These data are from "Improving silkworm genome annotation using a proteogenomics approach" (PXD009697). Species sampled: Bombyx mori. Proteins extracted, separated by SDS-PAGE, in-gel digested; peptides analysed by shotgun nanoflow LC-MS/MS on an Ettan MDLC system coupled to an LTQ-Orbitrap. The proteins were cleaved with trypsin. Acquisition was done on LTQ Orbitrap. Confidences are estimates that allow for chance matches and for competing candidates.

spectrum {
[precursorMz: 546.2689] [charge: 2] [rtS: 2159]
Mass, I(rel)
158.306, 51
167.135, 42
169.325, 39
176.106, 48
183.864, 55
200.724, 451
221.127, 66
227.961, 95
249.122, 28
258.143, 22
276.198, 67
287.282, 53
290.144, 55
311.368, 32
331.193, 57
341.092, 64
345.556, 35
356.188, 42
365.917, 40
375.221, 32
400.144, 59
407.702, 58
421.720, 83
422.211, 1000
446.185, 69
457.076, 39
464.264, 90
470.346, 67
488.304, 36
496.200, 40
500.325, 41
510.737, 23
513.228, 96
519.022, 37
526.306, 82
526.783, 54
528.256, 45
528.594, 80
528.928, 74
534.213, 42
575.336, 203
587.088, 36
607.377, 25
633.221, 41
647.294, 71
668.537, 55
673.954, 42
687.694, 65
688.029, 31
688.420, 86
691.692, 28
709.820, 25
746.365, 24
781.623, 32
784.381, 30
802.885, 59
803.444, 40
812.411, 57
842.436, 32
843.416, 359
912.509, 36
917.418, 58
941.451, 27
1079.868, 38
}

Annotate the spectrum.
290.144 -> y2 +N[Deamidated]R, 534.213 -> y4 +EN[Deamidated], 647.294 -> y5 +L, 746.365 -> y6 +V, 843.416 -> y7 +P, 422.211 -> y7^2+, 249.122 -> b2 +FT, 917.418 -> b8, 784.381 -> b7-18, 221.127 -> a2

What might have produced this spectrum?
FTPVLEN[Deamidated]N[Deamidated]R - almost certain

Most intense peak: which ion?
m/z: 422.211 | Ion: y7^2+ | Description: the last 7 residues (PVLENNR), charge 2+